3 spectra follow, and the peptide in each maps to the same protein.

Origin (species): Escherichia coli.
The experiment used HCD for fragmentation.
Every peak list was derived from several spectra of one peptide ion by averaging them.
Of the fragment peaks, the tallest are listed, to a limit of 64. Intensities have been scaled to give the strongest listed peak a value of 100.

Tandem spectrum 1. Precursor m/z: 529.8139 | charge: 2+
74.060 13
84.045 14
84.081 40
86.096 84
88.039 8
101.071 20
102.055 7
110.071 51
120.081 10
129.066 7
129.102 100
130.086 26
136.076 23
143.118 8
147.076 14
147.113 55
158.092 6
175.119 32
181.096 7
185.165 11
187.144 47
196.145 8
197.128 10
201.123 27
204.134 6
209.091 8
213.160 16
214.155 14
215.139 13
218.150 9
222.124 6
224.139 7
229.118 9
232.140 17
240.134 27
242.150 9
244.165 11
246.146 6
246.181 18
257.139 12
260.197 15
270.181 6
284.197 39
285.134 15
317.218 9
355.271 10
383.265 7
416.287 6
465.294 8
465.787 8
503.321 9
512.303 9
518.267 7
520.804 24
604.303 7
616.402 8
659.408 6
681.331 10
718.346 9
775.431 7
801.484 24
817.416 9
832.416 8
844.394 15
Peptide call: EKGQLSGVIK
Probability correct: 0.99
Assignments:
74.060 13 unknown
84.045 14 Imm-E-H2O
84.081 40 Imm-K-NH3
86.096 84 Imm-L/I
88.039 8 unknown
101.071 20 Imm-Q
102.055 7 a1+
110.071 51 unknown
120.081 10 unknown
129.066 7 unknown
129.102 100 y1-H2O+
130.086 26 y1-NH3+
136.076 23 unknown
143.118 8 unknown
147.076 14 unknown
147.113 55 y1+
158.092 6 unknown
175.119 32 unknown
181.096 7 unknown
185.165 11 unknown
187.144 47 unknown
196.145 8 unknown
197.128 10 unknown
201.123 27 unknown
204.134 6 unknown
209.091 8 unknown
213.160 16 unknown
214.155 14 unknown
215.139 13 unknown
218.150 9 unknown
222.124 6 unknown
224.139 7 unknown
229.118 9 unknown
232.140 17 unknown
240.134 27 b2-H2O+
242.150 9 unknown
244.165 11 unknown
246.146 6 unknown
246.181 18 unknown
257.139 12 unknown
260.197 15 y2+
270.181 6 internal GVI
284.197 39 unknown
285.134 15 unknown
317.218 9 unknown
355.271 10 unknown
383.265 7 unknown
416.287 6 y4+
465.294 8 y9++
465.787 8 y9++ isotope
503.321 9 y5+
512.303 9 unknown
518.267 7 unknown
520.804 24 precursor-H2O++
604.303 7 unknown
616.402 8 y6+
659.408 6 unknown
681.331 10 unknown
718.346 9 unknown
775.431 7 unknown
801.484 24 y8+
817.416 9 unknown
832.416 8 unknown
844.394 15 unknown

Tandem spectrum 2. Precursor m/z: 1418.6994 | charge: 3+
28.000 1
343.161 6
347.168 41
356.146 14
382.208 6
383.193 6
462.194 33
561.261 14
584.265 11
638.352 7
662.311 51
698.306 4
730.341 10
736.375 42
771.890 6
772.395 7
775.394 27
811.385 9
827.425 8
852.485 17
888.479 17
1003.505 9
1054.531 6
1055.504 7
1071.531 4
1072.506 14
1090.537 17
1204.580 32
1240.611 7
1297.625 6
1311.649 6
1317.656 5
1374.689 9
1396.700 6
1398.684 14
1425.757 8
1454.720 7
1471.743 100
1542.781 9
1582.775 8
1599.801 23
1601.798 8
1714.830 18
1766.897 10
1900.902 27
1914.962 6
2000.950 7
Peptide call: DNLPEELNFKPVADAIFNGGLVGEN(deam)GAPGINSDIITVDGDR
Probability correct: 0.98
Assignments:
28.000 1 unknown
343.161 6 b3+
347.168 41 y3+
356.146 14 internal PEE
382.208 6 internal PGIN
383.193 6 internal PVAD
462.194 33 y4+
561.261 14 y5+
584.265 11 internal PGINSD
638.352 7 unknown
662.311 51 y6+
698.306 4 b6+
730.341 10 internal PEELNF
736.375 42 y14++
771.890 6 y15++
772.395 7 y15++ isotope
775.394 27 y7+
811.385 9 b7+
827.425 8 unknown
852.485 17 unknown
888.479 17 y8+
1003.505 9 y9+
1054.531 6 unknown
1055.504 7 unknown
1071.531 4 b20++
1072.506 14 b9+
1090.537 17 y10+
1204.580 32 y11+
1240.611 7 unknown
1297.625 6 unknown
1311.649 6 unknown
1317.656 5 y12+
1374.689 9 y13+
1396.700 6 b12+
1398.684 14 unknown
1425.757 8 unknown
1454.720 7 y14-NH3+
1471.743 100 y14+
1542.781 9 y15+
1582.775 8 b14+
1599.801 23 y16+
1601.798 8 unknown
1714.830 18 y17+
1766.897 10 b16+
1900.902 27 y19+
1914.962 6 unknown
2000.950 7 unknown

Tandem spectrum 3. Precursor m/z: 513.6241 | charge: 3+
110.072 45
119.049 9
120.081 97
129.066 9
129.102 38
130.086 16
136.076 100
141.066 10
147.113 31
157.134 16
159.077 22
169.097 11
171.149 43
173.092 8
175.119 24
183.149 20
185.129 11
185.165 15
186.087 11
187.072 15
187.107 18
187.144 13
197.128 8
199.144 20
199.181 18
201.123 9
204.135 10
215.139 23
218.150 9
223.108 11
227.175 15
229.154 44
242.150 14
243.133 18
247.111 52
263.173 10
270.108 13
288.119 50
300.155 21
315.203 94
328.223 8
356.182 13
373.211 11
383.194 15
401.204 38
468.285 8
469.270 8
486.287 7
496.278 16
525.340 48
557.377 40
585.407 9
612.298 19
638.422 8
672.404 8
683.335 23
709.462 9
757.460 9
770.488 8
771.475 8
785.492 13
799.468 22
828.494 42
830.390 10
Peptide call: DPISQAAFALPLPAK
Probability correct: 0.99
Assignments:
110.072 45 unknown
119.049 9 unknown
120.081 97 Imm-F
129.066 9 unknown
129.102 38 y1-H2O+
130.086 16 y1-NH3+
136.076 100 unknown
141.066 10 unknown
147.113 31 y1+
157.134 16 unknown
159.077 22 unknown
169.097 11 unknown
171.149 43 unknown
173.092 8 unknown
175.119 24 unknown
183.149 20 unknown
185.129 11 unknown
185.165 15 unknown
186.087 11 unknown
187.072 15 unknown
187.107 18 unknown
187.144 13 unknown
197.128 8 unknown
199.144 20 unknown
199.181 18 unknown
201.123 9 y2-NH3+
204.135 10 unknown
215.139 23 unknown
218.150 9 y2+
223.108 11 unknown
227.175 15 unknown
229.154 44 unknown
242.150 14 unknown
243.133 18 unknown
247.111 52 unknown
263.173 10 y5++
270.108 13 unknown
288.119 50 unknown
300.155 21 unknown
315.203 94 y3+
328.223 8 unknown
356.182 13 unknown
373.211 11 unknown
383.194 15 unknown
401.204 38 unknown
468.285 8 unknown
469.270 8 unknown
486.287 7 unknown
496.278 16 unknown
525.340 48 y5+
557.377 40 unknown
585.407 9 unknown
612.298 19 b6+
638.422 8 y6+
672.404 8 unknown
683.335 23 b7+
709.462 9 y7+
757.460 9 unknown
770.488 8 unknown
771.475 8 unknown
785.492 13 unknown
799.468 22 unknown
828.494 42 unknown
830.390 10 unknown

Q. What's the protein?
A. Periplasmic chaperone PpiD (ppiD, P0ADY1).

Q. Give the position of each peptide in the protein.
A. EKGQLSGVIK (334-343), DNLPEELNFKPVADAIFNGGLVGENGAPGINSDIITVDGDR (422-462), DPISQAAFALPLPAK (538-552).

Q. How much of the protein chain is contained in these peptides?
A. 11%, that is 66 of 623 residues.